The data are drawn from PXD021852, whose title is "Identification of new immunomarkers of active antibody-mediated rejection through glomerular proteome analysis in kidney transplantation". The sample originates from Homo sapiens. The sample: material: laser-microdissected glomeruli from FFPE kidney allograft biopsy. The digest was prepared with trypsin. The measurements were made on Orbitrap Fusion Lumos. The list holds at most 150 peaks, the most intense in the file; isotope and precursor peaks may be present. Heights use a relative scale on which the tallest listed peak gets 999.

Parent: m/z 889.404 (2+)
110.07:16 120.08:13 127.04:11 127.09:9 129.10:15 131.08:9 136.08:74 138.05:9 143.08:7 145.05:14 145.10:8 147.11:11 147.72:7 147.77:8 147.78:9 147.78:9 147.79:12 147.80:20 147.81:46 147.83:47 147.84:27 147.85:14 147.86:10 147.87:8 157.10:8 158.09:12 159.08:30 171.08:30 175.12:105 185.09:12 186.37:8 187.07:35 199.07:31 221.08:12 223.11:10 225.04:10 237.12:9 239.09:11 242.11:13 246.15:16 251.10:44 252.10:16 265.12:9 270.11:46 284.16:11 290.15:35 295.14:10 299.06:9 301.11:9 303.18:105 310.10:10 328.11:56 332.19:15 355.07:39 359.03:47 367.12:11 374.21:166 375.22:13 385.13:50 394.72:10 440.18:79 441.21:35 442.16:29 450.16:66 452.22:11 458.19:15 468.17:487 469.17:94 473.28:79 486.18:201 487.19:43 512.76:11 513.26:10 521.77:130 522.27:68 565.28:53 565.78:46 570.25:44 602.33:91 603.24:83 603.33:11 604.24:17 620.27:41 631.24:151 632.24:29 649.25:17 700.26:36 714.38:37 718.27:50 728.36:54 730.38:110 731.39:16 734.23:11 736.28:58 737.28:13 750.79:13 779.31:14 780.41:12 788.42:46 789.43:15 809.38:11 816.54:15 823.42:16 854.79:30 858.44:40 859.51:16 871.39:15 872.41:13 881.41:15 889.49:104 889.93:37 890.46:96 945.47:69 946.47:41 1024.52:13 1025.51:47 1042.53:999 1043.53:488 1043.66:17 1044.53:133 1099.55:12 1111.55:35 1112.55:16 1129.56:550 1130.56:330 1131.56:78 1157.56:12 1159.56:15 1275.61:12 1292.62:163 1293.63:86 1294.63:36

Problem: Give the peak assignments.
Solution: [(175.12, "y1 +R"), (246.15, "y2 +A"), (303.18, "y3 +G"), (374.21, "y4 +A"), (473.28, "y5 +V"), (602.33, "y6 +E"), (730.38, "y7 +Q"), (858.44, "y8 +Q"), (945.47, "y9 +S"), (1042.53, "y10 +P"), (521.77, "y10(2+)"), (1129.56, "y11 +S"), (565.28, "y11(2+)"), (1292.62, "y12 +Y"), (199.07, "b2 +[Gln->pyro-Glu]-QS"), (328.11, "b3 +E"), (385.13, "b4 +G"), (486.18, "b5 +T"), (649.25, "b6 +Y"), (736.28, "b7 +S"), (158.09, "y1-NH3"), (1024.52, "y10-H2O"), (1025.51, "y10-NH3"), (512.76, "y10-H2O(2+)"), (513.26, "y10-NH3(2+)"), (1111.55, "y11-H2O"), (1275.61, "y12-NH3"), (310.10, "b3-H2O"), (367.12, "b4-H2O"), (468.17, "b5-H2O"), (631.24, "b6-H2O"), (718.27, "b7-H2O"), (171.08, "a2"), (458.19, "a5"), (131.08, "internal GT-CO"), (157.10, "internal SP-CO"), (159.08, "internal GT"), (185.09, "internal SP"), (187.07, "internal EG"), (223.11, "internal YS-CO"), (237.12, "internal TY-CO"), (251.10, "internal YS"), (265.12, "internal TY"), (441.21, "internal PSQQ"), (570.25, "internal PSQQE"), (136.08, "immonium Y"), (375.22, "y4 13C"), (469.17, "b5-H2O 13C"), (487.19, "b5 13C"), (522.27, "y10(2+) 13C"), (565.78, "y11(2+) 13C"), (603.33, "y6 13C"), (632.24, "b6-H2O 13C"), (731.39, "y7 13C"), (737.28, "b7 13C"), (946.47, "y9 13C"), (1043.53, "y10 13C"), (1044.53, "y10 13C2"), (1112.55, "y11-H2O 13C"), (1130.56, "y11 13C"), (1131.56, "y11 13C2"), (1293.63, "y12 13C"), (1294.63, "y12 13C2")]

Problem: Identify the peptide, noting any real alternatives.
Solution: [Gln->pyro-Glu]-QSEGTYSPSQQEVAGAR
How sure: very high

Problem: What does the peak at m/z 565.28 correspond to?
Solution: The annotation at m/z 565.28 is y11(2+), which stands for the last 11 residues (SPSQQEVAGAR), charge 2+.

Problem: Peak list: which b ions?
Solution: b2, b3, b4, b5, b6 and b7.

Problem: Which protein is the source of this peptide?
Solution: Protein crumbs homolog 2 (CRB2, Q5IJ48), residues 1253 to 1269.